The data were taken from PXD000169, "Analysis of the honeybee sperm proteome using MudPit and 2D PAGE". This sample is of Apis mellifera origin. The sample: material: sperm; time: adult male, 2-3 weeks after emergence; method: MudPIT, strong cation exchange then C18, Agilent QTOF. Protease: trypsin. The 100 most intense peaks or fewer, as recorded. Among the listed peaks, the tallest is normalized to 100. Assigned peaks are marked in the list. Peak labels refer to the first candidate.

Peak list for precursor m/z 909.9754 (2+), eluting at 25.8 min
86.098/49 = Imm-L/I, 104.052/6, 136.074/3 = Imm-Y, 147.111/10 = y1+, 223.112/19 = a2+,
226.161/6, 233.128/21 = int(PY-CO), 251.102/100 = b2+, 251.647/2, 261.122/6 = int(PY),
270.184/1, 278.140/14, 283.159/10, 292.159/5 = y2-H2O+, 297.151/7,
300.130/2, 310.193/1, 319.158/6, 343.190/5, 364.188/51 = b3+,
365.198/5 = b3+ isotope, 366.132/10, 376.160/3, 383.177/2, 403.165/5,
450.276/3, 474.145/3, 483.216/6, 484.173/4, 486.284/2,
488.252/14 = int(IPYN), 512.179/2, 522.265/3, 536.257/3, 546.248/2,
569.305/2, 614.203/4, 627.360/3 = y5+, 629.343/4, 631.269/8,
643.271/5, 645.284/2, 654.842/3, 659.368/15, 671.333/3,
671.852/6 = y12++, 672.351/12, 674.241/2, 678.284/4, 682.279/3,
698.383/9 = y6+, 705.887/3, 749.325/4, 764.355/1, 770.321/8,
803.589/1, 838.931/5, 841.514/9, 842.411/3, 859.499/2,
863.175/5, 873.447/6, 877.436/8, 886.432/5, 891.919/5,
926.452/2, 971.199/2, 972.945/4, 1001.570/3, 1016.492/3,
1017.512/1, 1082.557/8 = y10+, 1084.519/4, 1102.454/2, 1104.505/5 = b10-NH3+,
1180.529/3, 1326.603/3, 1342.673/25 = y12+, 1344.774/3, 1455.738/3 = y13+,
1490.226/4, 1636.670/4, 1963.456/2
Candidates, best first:
#1 SYLIPYNGNVAAVFYK | likely
Precursor neutral mass: 1817.936 Da